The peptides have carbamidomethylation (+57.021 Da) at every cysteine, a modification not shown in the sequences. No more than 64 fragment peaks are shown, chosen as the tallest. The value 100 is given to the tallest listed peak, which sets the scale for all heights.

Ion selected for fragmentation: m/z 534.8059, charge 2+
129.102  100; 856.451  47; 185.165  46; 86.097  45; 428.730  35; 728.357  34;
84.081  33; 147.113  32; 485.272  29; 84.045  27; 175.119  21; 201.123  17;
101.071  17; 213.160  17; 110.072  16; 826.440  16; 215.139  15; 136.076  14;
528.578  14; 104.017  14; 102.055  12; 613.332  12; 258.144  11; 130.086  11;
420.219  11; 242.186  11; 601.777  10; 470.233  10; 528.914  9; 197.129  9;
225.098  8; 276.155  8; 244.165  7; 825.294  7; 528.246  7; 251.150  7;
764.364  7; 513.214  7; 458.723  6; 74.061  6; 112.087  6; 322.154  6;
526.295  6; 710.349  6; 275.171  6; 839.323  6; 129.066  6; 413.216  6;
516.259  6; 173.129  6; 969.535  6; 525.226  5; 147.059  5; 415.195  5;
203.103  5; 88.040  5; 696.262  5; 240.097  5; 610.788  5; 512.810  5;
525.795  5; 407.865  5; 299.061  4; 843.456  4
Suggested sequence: VLKDSLHEK
Confidence: 0.70
Competing matches: VLKN[Deamidated]SIHEK, probability 0.20
Another sequence also explains some of the peaks.
Measured neutral mass: 1067.597 Da
Peaks accounted for, assuming the first: 129.102 -> y1-H2O+; 856.451 -> y7+; 185.165 -> a2+; 86.097 -> imm L/I; 428.730 -> y7++; 728.357 -> y6+; 84.081 -> imm K-NH3; 147.113 -> y1+; 485.272 -> y8++; 84.045 -> imm E-H2O; 201.123 -> int. SL; 213.160 -> b2+; 110.072 -> imm H; 102.055 -> imm E; 613.332 -> y5+; 258.144 -> y2-H2O+; 130.086 -> y1-NH3+; 420.219 -> y7-NH3++; 242.186 -> int. LK; 276.155 -> y2+; 251.150 -> int. LH; 526.295 -> y4+; 710.349 -> y6-H2O+; 413.216 -> y3+; 173.129 -> int. SL-CO; 969.535 -> y8+; 88.040 -> imm D

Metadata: Biological source: Homo sapiens. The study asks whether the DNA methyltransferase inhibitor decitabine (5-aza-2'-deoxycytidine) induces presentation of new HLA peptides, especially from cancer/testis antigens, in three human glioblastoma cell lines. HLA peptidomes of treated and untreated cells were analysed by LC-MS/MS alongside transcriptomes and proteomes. Which fragmentation method? HCD.